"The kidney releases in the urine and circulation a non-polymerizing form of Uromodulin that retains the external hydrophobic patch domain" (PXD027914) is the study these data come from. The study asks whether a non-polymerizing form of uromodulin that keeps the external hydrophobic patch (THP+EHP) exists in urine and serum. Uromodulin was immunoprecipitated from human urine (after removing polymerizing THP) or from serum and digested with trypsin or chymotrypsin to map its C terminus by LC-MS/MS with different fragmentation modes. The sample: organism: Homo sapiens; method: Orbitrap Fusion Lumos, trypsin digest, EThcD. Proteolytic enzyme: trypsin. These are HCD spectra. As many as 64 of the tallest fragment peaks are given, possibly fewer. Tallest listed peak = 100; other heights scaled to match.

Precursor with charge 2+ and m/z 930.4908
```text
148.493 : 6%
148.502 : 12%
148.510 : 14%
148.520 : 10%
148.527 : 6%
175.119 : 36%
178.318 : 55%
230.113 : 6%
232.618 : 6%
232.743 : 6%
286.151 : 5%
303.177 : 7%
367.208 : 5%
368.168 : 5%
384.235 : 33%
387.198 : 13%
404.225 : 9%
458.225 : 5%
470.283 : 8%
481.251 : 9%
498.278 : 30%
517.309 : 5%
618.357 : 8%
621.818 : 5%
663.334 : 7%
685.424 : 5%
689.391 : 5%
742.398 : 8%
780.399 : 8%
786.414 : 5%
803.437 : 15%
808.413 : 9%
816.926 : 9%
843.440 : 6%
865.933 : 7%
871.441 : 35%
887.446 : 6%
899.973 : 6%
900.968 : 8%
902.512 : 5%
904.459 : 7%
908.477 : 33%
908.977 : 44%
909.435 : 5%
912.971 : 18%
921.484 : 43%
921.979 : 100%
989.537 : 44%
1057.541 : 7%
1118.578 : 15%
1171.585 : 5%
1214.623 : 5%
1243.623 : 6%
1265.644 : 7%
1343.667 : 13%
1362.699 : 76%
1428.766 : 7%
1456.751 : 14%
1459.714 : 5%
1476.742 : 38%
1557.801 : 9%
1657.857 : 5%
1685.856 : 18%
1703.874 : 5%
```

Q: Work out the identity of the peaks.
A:
175.119,y1 +R
303.177,y2 +Q
404.225,y3 +T
517.309,y4 +L
618.357,y5 +T
689.391,y6 +A
803.437,y7 +N
902.512,y8 +V
989.537,y9 +S
1118.578,y10 +E
1265.644,y11 +F
1362.699,y12 +P
1476.742,y13 +N
816.926,y14(2+) +R
384.235,b3 +LNR
498.278,b4 +N
742.398,b6 +PF
871.441,b7 +E
1057.541,b9 +SV
1171.585,b10 +N
621.818,b11(2+) +A
1343.667,b12 +T
1456.751,b13 +L
1557.801,b14 +T
1685.856,b15 +Q
843.440,b15(2+)
286.151,y2-17
387.198,y3-17
786.414,y7-17
1459.714,y13-17
808.413,y14-17(2+)
367.208,b3-17
481.251,b4-17
663.334,b12-18(2+)
470.283,a4
1428.766,a13
1657.857,a15
921.484,parent-18(2+)
921.979,parent-17(2+)
230.113,TQ internal

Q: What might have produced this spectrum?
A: LNRNPFESVNATLTQR (firm, 99%)